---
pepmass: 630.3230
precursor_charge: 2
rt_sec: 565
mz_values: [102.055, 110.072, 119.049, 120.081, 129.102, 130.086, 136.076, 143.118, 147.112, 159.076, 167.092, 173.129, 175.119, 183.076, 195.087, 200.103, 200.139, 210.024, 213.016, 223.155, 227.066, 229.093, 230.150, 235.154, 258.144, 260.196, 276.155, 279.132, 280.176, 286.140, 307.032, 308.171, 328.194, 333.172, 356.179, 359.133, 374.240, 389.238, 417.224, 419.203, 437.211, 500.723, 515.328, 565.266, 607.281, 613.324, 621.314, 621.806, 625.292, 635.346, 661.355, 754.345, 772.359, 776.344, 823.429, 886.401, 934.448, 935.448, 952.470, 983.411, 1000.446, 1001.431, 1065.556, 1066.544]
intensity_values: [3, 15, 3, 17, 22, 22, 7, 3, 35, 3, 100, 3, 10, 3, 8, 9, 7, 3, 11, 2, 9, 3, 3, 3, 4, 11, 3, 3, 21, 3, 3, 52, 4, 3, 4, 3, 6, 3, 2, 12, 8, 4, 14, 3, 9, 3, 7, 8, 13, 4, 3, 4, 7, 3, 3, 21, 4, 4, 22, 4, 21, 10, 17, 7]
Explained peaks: 102.055 -> immonium E; 110.072 -> immonium H; 120.081 -> immonium F; 129.102 -> y1-18; 130.086 -> y1-17; 147.112 -> y1; 167.092 -> a1; 229.093 -> internal NN; 260.196 -> y2; 280.176 -> a2; 308.171 -> b2; 374.240 -> y3; 419.203 -> b3-18; 437.211 -> b3; 500.723 -> b8^2; 607.281 -> b5-18; 621.314 -> parent-18^2; 621.806 -> parent-17^2; 625.292 -> b5; 635.346 -> y5; 754.345 -> b6-18; 772.359 -> b6; 823.429 -> y7; 886.401 -> b7; 935.448 -> y8-17; 952.470 -> y8; 983.411 -> b8-17; 1000.446 -> b8; 1065.556 -> y9
Top candidate: H(+57.02)LETSFNNLK
Probability correct: 75%
Lower-ranked matches: (+57.02)-HLETSFNNLK 15%
Positional isomers that this scan does not fully resolve.
Source protein: Myosin-2 heavy chain (mhcA, P08799) | Location: 1259-1268 | Precursor neutral mass: 1258.631 Da

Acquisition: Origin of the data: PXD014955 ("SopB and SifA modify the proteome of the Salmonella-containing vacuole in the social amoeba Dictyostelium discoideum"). The study's record names Dictyostelium discoideum and Salmonella enterica subsp. enterica serovar Typhimurium str. 14028S. Recorded for this sample: fraction: gel slice 2. Proteins were cut into peptides with trypsin. Fragmentation was carried out by HCD, with Q Exactive as the instrument.